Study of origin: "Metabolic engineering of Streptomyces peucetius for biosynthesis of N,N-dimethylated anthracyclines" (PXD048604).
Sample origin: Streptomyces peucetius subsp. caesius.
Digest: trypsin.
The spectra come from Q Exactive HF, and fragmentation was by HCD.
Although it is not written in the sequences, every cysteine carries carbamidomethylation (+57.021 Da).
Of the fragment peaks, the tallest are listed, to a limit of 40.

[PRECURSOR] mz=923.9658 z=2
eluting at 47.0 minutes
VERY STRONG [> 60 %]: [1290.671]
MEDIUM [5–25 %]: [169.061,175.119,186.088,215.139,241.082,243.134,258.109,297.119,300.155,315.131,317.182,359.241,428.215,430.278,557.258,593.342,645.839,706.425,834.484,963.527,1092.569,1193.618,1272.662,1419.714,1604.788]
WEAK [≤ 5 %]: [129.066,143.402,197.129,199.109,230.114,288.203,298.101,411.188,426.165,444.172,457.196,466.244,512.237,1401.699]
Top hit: LEGQEPTEEQLYAAIR
Assignment confidence: 0.99
Also possible: none found
Modified residues: none; Formula: C80H127N21O29; Mass error: +3.3 ppm; Share of listed intensity explained: 88%; Backbone bonds with an ion: 14 of 15; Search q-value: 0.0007; Protein: Elongation factor G (fusA, A0ABY6IAE1); Protein positions: 237-252
Labelled peaks: 175.119 = y1, 288.203 = y2, 359.241 = y3, 430.278 = y4, 593.342 = y5, 706.425 = y6, 834.484 = y7, 963.527 = y8, 1092.569 = y9, 1193.618 = y10, 1290.671 = y11, 645.839 = y11 2+, 1419.714 = y12, 1604.788 = y14, 243.134 = b2, 300.155 = b3, 428.215 = b4, 557.258 = b5, 1272.662 = y11-H2O, 1401.699 = y12-H2O, 411.188 = b4-NH3, 215.139 = a2, 186.088 = GQ internal, 199.109 = PT internal, 230.114 = QE-CO internal, 258.109 = QE internal, 297.119 = EGQ-H2O internal, 315.131 = EGQ internal, 444.172 = EGQE internal, 457.196 = EPTE internal